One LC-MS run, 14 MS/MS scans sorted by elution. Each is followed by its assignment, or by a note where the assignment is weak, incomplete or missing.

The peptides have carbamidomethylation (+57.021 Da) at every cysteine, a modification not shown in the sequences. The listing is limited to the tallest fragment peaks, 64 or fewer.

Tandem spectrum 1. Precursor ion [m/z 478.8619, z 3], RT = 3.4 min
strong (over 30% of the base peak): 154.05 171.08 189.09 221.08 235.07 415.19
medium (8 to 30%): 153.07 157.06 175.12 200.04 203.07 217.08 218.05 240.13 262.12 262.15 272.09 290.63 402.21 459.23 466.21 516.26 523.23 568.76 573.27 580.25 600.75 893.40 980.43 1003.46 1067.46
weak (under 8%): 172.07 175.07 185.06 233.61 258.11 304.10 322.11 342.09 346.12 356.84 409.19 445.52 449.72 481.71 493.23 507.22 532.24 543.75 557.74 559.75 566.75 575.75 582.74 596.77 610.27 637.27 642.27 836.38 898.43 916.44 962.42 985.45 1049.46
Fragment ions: 221.08 (y2) | 600.75 (y11++) | 235.07 (b2) | 322.11 (b3) | 836.38 (b7) | 203.07 (y2-H2O) | 568.76 (y11-CH4SO++) | 171.08 (b2-CH4SO) | 258.11 (b3-CH4SO) | 304.10 (b3-H2O)
Rank 1: SM[Oxidation]SEEKKSM[Oxidation]GSSD, probable, 90%
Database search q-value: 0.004
Residues the ladder does not order: S1-M2, E4-K7, S8-S11, S12-D13

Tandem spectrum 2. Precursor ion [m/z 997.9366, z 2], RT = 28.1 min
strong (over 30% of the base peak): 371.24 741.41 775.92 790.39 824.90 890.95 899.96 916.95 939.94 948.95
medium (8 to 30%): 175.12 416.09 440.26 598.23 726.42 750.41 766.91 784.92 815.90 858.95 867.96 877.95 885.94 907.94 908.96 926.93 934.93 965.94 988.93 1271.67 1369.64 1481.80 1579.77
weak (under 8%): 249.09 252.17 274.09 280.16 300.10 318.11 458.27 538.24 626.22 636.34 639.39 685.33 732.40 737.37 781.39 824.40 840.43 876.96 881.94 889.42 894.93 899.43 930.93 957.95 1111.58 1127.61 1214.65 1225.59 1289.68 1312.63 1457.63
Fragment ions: 175.12 (y1) | 371.24 (y3) | 538.24 (y4) | 737.37 (y6) | 824.40 (y7) | 1225.59 (y11) | 1312.63 (y12) | 1369.64 (y13) | 685.33 (y13++) | 1579.77 (y15) | 790.39 (y15++) | 249.09 (b2) | 416.09 (b3) | 626.22 (b5) | 1457.63 (b14) | 440.26 (y4-H3PO4) | 639.39 (y6-H3PO4) | 726.42 (y7-H3PO4) | 1127.61 (y11-H3PO4) | 1214.65 (y12-H3PO4) | 1271.67 (y13-H3PO4) | 636.34 (y13-H3PO4++) | 1481.80 (y15-H3PO4) | 741.41 (y15-H3PO4++) | 781.39 (y15-H2O++) | 824.90 (y16-H3PO4++) | 318.11 (b3-H3PO4) | 598.23 (a5) | 948.95 (p-H3PO4++) | 965.94 (p-CH4SO++) | 988.93 (p-H2O++)
Rank 1: M[Oxidation]TS[Phospho]PIGSGSEKSAKS[Phospho]PVR, secure, 98%
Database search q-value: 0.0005
Residues the ladder does not order: M1-T2, P4-I5, G8-K11, A13-K14, P16-V17

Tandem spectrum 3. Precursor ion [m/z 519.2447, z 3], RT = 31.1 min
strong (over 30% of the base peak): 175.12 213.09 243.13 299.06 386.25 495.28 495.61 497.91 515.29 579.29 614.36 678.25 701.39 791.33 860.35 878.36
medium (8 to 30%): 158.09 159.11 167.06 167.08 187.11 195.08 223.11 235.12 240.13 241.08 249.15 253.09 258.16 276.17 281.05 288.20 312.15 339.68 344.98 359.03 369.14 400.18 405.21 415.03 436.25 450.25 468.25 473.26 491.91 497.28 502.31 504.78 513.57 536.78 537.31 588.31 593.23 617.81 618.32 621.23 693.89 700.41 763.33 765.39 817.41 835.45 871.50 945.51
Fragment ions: 175.12 (y1) | 450.25 (y3) | 579.29 (y4) | 339.68 (y5++) | 765.39 (y6) | 468.25 (y8++) | 536.78 (y9++) | 241.08 (b2) | 369.14 (b3) | 621.23 (b5) | 678.25 (b6) | 791.33 (b7) | 878.36 (b8) | 158.09 (y1-NH3) | 258.16 (y2-CH4SO) | 386.25 (y3-CH4SO) | 515.29 (y4-CH4SO) | 614.36 (y5-CH4SO) | 701.39 (y6-CH4SO) | 871.50 (y8-CH4SO) | 436.25 (y8-CH4SO++) | 504.78 (y9-CH4SO++) | 860.35 (b8-H2O) | 213.09 (a2) | 593.23 (a5) | 763.33 (a7) | 497.91 (p-CH4SO+++) | 513.57 (p-NH3+++)
Rank 1: [Gln->pyro-Glu]-QEQDHGLSVEKM[Oxidation]R, secure, 99%
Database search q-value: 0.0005
Residues the ladder does not order: Q1-E2, K11-M12

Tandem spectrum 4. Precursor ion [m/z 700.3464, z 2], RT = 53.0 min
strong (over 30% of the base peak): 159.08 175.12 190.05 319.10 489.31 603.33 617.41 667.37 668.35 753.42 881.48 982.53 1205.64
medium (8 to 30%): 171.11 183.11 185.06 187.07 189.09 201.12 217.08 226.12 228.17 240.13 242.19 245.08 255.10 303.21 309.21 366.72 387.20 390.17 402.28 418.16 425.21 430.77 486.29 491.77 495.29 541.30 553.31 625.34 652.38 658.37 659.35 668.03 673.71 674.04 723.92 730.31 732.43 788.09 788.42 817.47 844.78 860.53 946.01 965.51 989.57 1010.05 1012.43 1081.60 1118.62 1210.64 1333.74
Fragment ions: 175.12 (y1) | 425.21 (y3) | 553.31 (y4) | 652.38 (y5) | 753.42 (y6) | 881.48 (y7) | 982.53 (y8) | 491.77 (y8++) | 1081.60 (y9) | 541.30 (y9++) | 1210.64 (y10) | 190.05 (b1) | 319.10 (b2) | 418.16 (b3) | 965.51 (y8-NH3) | 255.10 (b2-CH4SO) | 730.31 (b6-H2O) | 390.17 (a3) | 668.35 (p-CH4SO++) | 183.11 (internal-VT-H2O) | 201.12 (internal-VT) | 228.17 (internal-VK)
Rank 1: [Acetyl]-M[Oxidation]EVTQTVKSYR, secure, 99%
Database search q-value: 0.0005
Residues the ladder does not order: S9-Y10

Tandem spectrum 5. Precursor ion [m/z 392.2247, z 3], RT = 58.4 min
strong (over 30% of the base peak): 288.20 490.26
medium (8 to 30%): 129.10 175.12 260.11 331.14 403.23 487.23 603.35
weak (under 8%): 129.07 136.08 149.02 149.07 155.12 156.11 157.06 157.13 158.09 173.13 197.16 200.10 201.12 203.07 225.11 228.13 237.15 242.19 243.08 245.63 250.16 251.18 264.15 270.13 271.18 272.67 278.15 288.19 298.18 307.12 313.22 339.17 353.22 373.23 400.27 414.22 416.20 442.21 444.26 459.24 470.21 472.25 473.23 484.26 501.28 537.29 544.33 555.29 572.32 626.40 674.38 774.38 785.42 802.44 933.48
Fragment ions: 175.12 (y1) | 288.20 (y2) | 403.23 (y3) | 490.26 (y4) | 245.63 (y4++) | 603.35 (y5) | 674.38 (y6) | 802.44 (y7) | 933.48 (y8) | 242.19 (b2) | 373.23 (b3) | 501.28 (b4) | 572.32 (b5) | 158.09 (y1-NH3) | 271.18 (y2-NH3) | 472.25 (y4-H2O) | 473.23 (y4-NH3) | 785.42 (y7-NH3) | 484.26 (b4-NH3) | 555.29 (b5-NH3) | 278.15 (b5-NH3++) | 544.33 (a5) | 173.13 (internal-LS-CO) | 200.10 (internal-QA) | 201.12 (internal-LS) | 203.07 (internal-SD) | 260.11 (internal-MQ) | 331.14 (internal-MQA) | 459.24 (internal-KMQA)
Rank 1: LKMQALSDLR, secure, 98%
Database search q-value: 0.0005
Residues the ladder does not order: L1-K2

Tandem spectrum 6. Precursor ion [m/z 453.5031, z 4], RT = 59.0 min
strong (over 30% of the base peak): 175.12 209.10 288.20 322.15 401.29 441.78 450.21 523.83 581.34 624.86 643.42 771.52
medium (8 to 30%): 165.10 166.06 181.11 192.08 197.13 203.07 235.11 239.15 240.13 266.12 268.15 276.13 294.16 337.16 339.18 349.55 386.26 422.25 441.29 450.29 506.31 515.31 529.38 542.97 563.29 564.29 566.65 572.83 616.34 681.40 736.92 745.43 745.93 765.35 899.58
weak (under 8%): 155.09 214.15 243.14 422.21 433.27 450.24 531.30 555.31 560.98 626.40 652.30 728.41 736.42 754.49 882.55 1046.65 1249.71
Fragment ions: 175.12 (y1) | 288.20 (y2) | 401.29 (y3) | 529.38 (y4) | 643.42 (y5) | 771.52 (y6) | 386.26 (y6++) | 899.58 (y7) | 450.29 (y7++) | 1046.65 (y8) | 523.83 (y8++) | 349.55 (y8+++) | 581.34 (y9++) | 624.86 (y10++) | 681.40 (y11++) | 745.43 (y12++) | 542.97 (y13+++) | 566.65 (y14+++) | 322.15 (b3) | 450.21 (b4) | 563.29 (b5) | 765.35 (b7) | 754.49 (y6-NH3) | 882.55 (y7-NH3) | 441.78 (y7-NH3++) | 515.31 (y8-NH3++) | 572.83 (y9-NH3++) | 616.34 (y10-NH3++) | 736.42 (y12-H2O++) | 736.92 (y12-NH3++) | 294.16 (a3) | 422.21 (a4) | 181.11 (internal-AH-CO) | 203.07 (internal-SD) | 209.10 (internal-AH) | 243.14 (internal-KN) | 266.12 (internal-HQ) | 276.13 (internal-FQ) | 337.16 (internal-AHQ) | 450.24 (internal-AHQL) | 745.93 (y12++ isotope)
Rank 1: [Acetyl]-AAHQLSDFQKNKILR, secure, 99%
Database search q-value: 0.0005
Residues the ladder does not order: none

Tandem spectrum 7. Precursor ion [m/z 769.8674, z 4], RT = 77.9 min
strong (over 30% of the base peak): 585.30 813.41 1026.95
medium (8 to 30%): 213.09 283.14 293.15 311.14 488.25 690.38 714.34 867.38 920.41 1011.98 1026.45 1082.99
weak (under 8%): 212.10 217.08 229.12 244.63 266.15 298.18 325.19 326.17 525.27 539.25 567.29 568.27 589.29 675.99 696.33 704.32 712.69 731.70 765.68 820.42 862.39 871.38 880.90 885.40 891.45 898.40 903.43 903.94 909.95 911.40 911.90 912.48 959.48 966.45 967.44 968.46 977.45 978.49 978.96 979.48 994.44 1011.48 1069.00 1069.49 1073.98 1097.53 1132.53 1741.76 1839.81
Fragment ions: 488.25 (y4) | 244.63 (y4++) | 585.30 (y5) | 293.15 (y5++) | 714.34 (y6) | 813.41 (y7) | 912.48 (y8) | 731.70 (y19+++) | 311.14 (b2) | 539.25 (b4) | 1839.81 (b15) | 920.41 (b15++) | 1026.45 (b17++) | 1082.99 (b18++) | 1132.53 (b19++) | 567.29 (y5-H2O) | 568.27 (y5-NH3) | 696.33 (y6-H2O) | 911.40 (b15-H2O++) | 911.90 (b15-NH3++) | 1073.98 (b18-H2O++) | 283.14 (a2) | 213.09 (internal-PD) | 217.08 (internal-ES) | 229.12 (internal-ID) | 326.17 (internal-PDI) | 1026.95 (b17++ isotope)
Rank 1: FYIDESEEKEHLM[Oxidation]TAPDIVVEPPSER, probable, 90%
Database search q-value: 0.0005
Residues the ladder does not order: F1-Y2, I3-D4, E5-E7, E8-A15, P16-D17, P23-R26

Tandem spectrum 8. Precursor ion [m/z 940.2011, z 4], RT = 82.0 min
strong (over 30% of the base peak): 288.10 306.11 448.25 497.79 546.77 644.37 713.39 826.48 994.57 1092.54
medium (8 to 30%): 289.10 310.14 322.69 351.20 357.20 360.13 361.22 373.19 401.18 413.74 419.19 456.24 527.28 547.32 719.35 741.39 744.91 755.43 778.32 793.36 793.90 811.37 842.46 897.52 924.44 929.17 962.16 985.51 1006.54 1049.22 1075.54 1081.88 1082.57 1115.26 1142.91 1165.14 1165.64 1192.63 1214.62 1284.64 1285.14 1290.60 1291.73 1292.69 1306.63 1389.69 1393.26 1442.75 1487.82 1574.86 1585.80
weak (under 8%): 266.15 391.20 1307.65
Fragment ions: 361.22 (y3) | 448.25 (y4) | 547.32 (y5) | 644.37 (y6) | 322.69 (y6++) | 811.37 (y7) | 924.44 (y8) | 1092.54 (y10) | 546.77 (y10++) | 306.11 (b3) | 419.19 (b4) | 778.32 (b7) | 713.39 (y7-H3PO4) | 793.36 (y7-H2O) | 357.20 (y7-H3PO4++) | 826.48 (y8-H3PO4) | 413.74 (y8-H3PO4++) | 897.52 (y9-H3PO4) | 994.57 (y10-H3PO4) | 497.79 (y10-H3PO4++) | 1290.60 (y12-H3PO4) | 1585.80 (y15-H3PO4) | 288.10 (b3-H2O) | 401.18 (b4-H2O) | 1284.64 (b24-H3PO4++) | 391.20 (a4) | 289.10 (internal-QC) | 360.13 (internal-QCA) | 456.24 (internal-PTEK) | 1285.14 (b24-H3PO4++ isotope)
Rank 1: AM[Oxidation]SLQCAPTEKPLSDTIKSPVVS[Phospho]EPAIS[Phospho]PVSSVR, uncertain, 45% or AM[Oxidation]SLQCAPTEKPLSDTIKS[Phospho]PVVSEPAIS[Phospho]PVSSVR, outside chance, 30% or AM[Oxidation]SLQCAPTEKPLS[Phospho]DTIKSPVVSEPAIS[Phospho]PVSSVR, outside chance, 5%

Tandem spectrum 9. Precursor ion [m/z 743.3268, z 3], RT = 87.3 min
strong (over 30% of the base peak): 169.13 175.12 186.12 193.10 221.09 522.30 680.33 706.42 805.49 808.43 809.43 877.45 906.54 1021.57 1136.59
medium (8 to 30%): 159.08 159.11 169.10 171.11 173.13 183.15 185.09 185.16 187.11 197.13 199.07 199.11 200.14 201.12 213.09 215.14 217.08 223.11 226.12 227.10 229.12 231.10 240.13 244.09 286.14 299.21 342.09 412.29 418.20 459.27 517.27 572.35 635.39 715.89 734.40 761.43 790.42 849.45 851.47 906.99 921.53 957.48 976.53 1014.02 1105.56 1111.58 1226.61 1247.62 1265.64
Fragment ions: 175.12 (y1) | 459.27 (y4) | 572.35 (y5) | 790.42 (y7) | 877.45 (y8) | 1105.56 (y10) | 342.09 (b3-H2O) | 217.08 (a2)
Rank 1: EDDM[Oxidation]ENNMKEVSSMIGNLR, uncertain, 55% or EDDMENNM[Oxidation]KEVSSMIGNLR, outside chance, 35%

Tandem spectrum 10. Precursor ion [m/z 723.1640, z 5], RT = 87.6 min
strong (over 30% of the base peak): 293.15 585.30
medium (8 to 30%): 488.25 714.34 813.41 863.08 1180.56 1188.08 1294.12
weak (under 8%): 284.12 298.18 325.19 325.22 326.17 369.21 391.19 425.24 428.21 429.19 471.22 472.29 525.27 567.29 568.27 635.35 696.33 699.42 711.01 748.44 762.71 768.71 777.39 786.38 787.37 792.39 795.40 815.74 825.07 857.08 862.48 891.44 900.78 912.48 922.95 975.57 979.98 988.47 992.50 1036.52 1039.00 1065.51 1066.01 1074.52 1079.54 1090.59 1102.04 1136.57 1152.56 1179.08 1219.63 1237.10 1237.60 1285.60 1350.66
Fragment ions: 391.19 (y3) | 488.25 (y4) | 585.30 (y5) | 293.15 (y5++) | 714.34 (y6) | 813.41 (y7) | 912.48 (y8) | 325.19 (b3) | 699.42 (b6) | 862.48 (b7) | 975.57 (b8) | 1090.59 (b9) | 1219.63 (b10) | 979.98 (b16++) | 1036.52 (b17++) | 1102.04 (b18++) | 1152.56 (b19++) | 768.71 (b19+++) | 1188.08 (b20++) | 792.39 (b20+++) | 1294.12 (b22++) | 863.08 (b22+++) | 1350.66 (b23++) | 900.78 (b23+++) | 471.22 (y4-NH3) | 567.29 (y5-H2O) | 568.27 (y5-NH3) | 696.33 (y6-H2O) | 795.40 (y7-H2O) | 1179.08 (b20-H2O++) | 1285.60 (b22-NH3++) | 284.12 (internal-APD) | 325.22 (internal-PVK) | 326.17 (internal-PDI) | 425.24 (internal-PDIV) | 472.29 (internal-PVKF) | 635.35 (internal-PVKFY) | 748.44 (internal-PVKFYI)
Rank 1: NLPVKFYIDESEEKEHLMTAPDIVVEPPSER, secure, 99%
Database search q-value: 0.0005
Residues the ladder does not order: N1-P3, V4-F6, S11-H16, P21-D22, S29-R31

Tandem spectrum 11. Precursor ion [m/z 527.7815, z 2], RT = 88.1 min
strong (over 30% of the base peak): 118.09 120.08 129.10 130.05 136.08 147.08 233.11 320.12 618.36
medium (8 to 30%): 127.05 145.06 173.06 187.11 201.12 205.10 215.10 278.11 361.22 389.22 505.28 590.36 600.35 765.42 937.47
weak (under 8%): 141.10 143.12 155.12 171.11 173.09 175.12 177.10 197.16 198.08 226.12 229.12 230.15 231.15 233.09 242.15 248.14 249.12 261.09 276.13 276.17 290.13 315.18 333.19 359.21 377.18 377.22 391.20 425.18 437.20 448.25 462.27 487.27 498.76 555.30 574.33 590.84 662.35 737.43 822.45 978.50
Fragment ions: 118.09 (y1) | 233.11 (y2) | 290.13 (y3) | 437.20 (y4) | 230.15 (b2) | 377.22 (b3) | 448.25 (b4) | 505.28 (b5) | 618.36 (b6) | 765.42 (b7) | 822.45 (b8) | 937.47 (b9) | 215.10 (y2-H2O) | 359.21 (b3-H2O) | 487.27 (b5-H2O) | 600.35 (b6-H2O) | 590.36 (a6) | 737.43 (a7) | 143.12 (internal-GI-CO) | 145.06 (internal-GD-CO) | 171.11 (internal-GI) | 173.06 (internal-GD) | 177.10 (internal-FG-CO) | 205.10 (internal-FG) | 242.15 (internal-AGI) | 249.12 (internal-TF) | 276.13 (internal-FAG) | 320.12 (internal-FGD) | 377.18 (internal-TFAG) | 389.22 (internal-FAGI) | 120.08 (imm. F)
Rank 1: KTFAGIFGDV, secure, 99%
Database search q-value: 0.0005
Residues the ladder does not order: K1-T2

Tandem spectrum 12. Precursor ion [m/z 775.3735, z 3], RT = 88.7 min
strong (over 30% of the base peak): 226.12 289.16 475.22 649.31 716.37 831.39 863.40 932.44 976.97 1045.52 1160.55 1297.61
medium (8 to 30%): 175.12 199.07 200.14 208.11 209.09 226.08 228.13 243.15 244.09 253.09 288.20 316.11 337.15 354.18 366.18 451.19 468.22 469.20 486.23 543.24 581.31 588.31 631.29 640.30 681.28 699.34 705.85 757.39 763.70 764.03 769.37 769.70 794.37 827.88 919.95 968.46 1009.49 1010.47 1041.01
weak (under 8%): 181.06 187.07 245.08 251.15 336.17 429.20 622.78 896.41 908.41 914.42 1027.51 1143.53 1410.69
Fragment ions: 175.12 (y1) | 289.16 (y3) | 475.22 (y5) | 588.31 (y6) | 716.37 (y7) | 831.39 (y8) | 932.44 (y9) | 1045.52 (y10) | 1160.55 (y11) | 1297.61 (y12) | 649.31 (y12++) | 1410.69 (y13) | 705.85 (y13++) | 827.88 (y15++) | 863.40 (y16++) | 919.95 (y17++) | 976.97 (y18++) | 1041.01 (y19++) | 244.09 (b2) | 486.23 (b4) | 914.42 (b8) | 1027.51 (b9) | 640.30 (b11++) | 699.34 (y7-NH3) | 1143.53 (y11-NH3) | 968.46 (y18-NH3++) | 226.08 (b2-H2O) | 354.18 (b3-H2O) | 468.22 (b4-H2O) | 469.20 (b4-NH3) | 581.31 (b5-H2O) | 896.41 (b8-H2O) | 1009.49 (b9-H2O) | 1010.47 (b9-NH3) | 631.29 (b11-H2O++) | 769.37 (p-H2O+++) | 769.70 (p-NH3+++) | 187.07 (internal-AD) | 200.14 (internal-NL-CO) | 228.13 (internal-NL) | 243.15 (internal-NK) | 245.08 (internal-DE) | 251.15 (internal-IH) | 253.09 (internal-HD) | 316.11 (internal-ADE) | 366.18 (internal-IHD) | 429.20 (internal-LADE)
Rank 1: ENKNLADEIHDLTDQLGEGGR, secure, 99%
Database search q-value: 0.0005
Residues the ladder does not order: E1-N2, D7-E8, G17-E18

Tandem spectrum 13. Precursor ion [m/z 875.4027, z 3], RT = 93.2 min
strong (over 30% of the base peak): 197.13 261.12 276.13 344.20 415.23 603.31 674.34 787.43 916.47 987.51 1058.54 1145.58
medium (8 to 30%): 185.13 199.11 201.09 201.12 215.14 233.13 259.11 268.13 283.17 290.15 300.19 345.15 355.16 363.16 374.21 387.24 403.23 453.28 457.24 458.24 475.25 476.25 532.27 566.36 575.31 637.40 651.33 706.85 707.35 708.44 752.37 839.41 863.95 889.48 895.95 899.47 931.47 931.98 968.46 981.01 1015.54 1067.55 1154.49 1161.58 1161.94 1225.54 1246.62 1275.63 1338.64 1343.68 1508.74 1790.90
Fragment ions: 290.15 (y2) | 403.23 (y3) | 532.27 (y4) | 603.31 (y5) | 674.34 (y6) | 787.43 (y7) | 916.47 (y8) | 987.51 (y9) | 1058.54 (y10) | 1145.58 (y11) | 1246.62 (y12) | 1343.68 (y13) | 276.13 (b2) | 363.16 (b3) | 476.25 (b4) | 575.31 (b5) | 706.85 (y14-H3PO4++) | 259.11 (b2-NH3) | 345.15 (b3-H2O) | 458.24 (b4-H2O) | 185.13 (internal-IA) | 199.11 (internal-PT) | 201.09 (internal-AE) | 201.12 (internal-SL) | 300.19 (internal-SLV) | 707.35 (y14-H3PO4++ isotope)
Rank 1: FQSLVSATS[Phospho]LS[Phospho]PTSAAEIAAELDR, outside chance, 35% or FQSLVS[Phospho]ATSLS[Phospho]PTSAAEIAAELDR, outside chance, 30% or FQSLVSAT[Phospho]SLS[Phospho]PTSAAEIAAELDR, outside chance, 25%

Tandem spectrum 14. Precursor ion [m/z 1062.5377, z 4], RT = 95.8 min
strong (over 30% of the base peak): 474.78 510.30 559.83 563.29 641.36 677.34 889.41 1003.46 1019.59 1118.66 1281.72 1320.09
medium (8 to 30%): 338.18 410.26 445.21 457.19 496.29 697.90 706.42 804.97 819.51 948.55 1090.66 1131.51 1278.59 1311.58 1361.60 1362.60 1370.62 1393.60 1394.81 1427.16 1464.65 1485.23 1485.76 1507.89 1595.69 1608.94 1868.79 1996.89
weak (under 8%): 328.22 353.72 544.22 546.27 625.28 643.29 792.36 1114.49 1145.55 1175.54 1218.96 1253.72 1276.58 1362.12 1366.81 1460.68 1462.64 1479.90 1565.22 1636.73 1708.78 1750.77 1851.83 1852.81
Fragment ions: 338.18 (y2) | 563.29 (y4) | 677.34 (y5) | 792.36 (y6) | 889.41 (y7) | 445.21 (y7++) | 1003.46 (y8) | 1131.51 (y9) | 1278.59 (y10) | 1393.60 (y11) | 1464.65 (y12) | 1595.69 (y13) | 1708.78 (y14) | 1868.79 (y15) | 1996.89 (y16) | 1320.09 (y22++) | 1370.62 (y23++) | 1427.16 (y24++) | 1565.22 (y26++) | 496.29 (b4) | 706.42 (b6) | 353.72 (b6++) | 819.51 (b7) | 410.26 (b7++) | 948.55 (b8) | 474.78 (b8++) | 1019.59 (b9) | 510.30 (b9++) | 1118.66 (b10) | 559.83 (b10++) | 1281.72 (b11) | 641.36 (b11++) | 1394.81 (b12) | 697.90 (b12++) | 1507.89 (b13) | 1608.94 (b14) | 804.97 (b14++) | 546.27 (y4-NH3) | 1114.49 (y9-NH3) | 1311.58 (y22-NH3++) | 1361.60 (y23-H2O++) | 1090.66 (a10) | 1253.72 (a11) | 1366.81 (a12) | 1479.90 (a13) | 328.22 (internal-LIT) | 457.19 (internal-PTEE) | 544.22 (internal-PTEES) | 643.29 (internal-PTEESV)
Rank 1: REPLPLLEAVYLITPTEESVKCLMADFQNPDNPQYR, secure, 99%
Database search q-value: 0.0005
Residues the ladder does not order: R1-L4, P5-L6, P15-V20, P33-Q34, Y35-R36

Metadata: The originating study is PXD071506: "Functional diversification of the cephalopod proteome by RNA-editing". Organisms in this study: Homo sapiens and Doryteuthis pealeii. Proteolytic enzyme: trypsin. Instrument used: Orbitrap Exploris 480. Fragmentation used: HCD.